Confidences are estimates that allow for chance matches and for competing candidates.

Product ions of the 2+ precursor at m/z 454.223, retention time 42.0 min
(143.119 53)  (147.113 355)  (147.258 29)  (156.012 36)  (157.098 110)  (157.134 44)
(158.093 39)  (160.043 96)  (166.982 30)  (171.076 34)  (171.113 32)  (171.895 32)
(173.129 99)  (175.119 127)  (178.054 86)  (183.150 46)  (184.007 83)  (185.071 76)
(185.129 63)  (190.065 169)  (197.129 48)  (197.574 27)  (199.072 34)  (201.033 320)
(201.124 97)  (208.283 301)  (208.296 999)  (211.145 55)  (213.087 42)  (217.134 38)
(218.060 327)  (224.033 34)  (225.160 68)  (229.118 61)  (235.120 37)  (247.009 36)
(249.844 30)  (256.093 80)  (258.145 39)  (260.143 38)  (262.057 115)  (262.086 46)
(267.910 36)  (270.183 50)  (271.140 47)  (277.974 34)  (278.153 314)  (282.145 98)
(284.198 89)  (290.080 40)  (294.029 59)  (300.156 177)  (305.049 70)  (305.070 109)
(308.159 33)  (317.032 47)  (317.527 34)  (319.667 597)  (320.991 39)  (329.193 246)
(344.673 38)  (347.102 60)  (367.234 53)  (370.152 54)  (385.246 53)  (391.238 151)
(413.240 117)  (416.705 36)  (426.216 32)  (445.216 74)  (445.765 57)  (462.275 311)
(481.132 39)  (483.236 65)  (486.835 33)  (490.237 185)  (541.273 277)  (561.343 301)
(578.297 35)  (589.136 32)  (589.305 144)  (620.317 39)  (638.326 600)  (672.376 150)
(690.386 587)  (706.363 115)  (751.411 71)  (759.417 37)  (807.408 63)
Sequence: GC[+57.0215]EVALMK
Match confidence: 99%
Mods: carbamidomethylation on C2; Intensity explained: 32%; Cleavages seen: 6 of 7; Protein match: Neurexin I (Nrxn1, H3BK41); Location: 113-120; Protein's organism: Mus musculus; Precursor neutral mass: 906.431 Da; Stretches of unproven order: G1-C2
Labelled peaks: 147.113 -> y1 | 278.153 -> y2 | 391.238 -> y3 | 462.275 -> y4 | 561.343 -> y5 | 690.386 -> y6 | 218.060 -> b2 | 347.102 -> b3 | 260.143 -> y2-H2O | 672.376 -> y6-H2O | 416.705 -> y7-H2O++ | 190.065 -> a2 | 445.216 -> prec-H2O++ | 282.145 -> EVA-H2O internal | 284.198 -> VAL internal | 300.156 -> EVA internal | 413.240 -> EVAL internal

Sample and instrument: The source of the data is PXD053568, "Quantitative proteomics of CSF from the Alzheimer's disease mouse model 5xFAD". Species sampled: Mus musculus. The study tests how amyloid pathology in the 5xFAD Alzheimer's disease mouse model changes the cerebrospinal fluid proteome, using an improved CSF collection method. CSF from 7-month-old 5xFAD mice and wild-type littermates (n = 5 each) was analysed by label-free LC-MS/MS with both data-dependent and data-independent acquisition. The sample: material: cerebrospinal fluid. The peptides come from proteins digested with trypsin. Peptides were fragmented with HCD and the spectra were recorded on Q Exactive HF.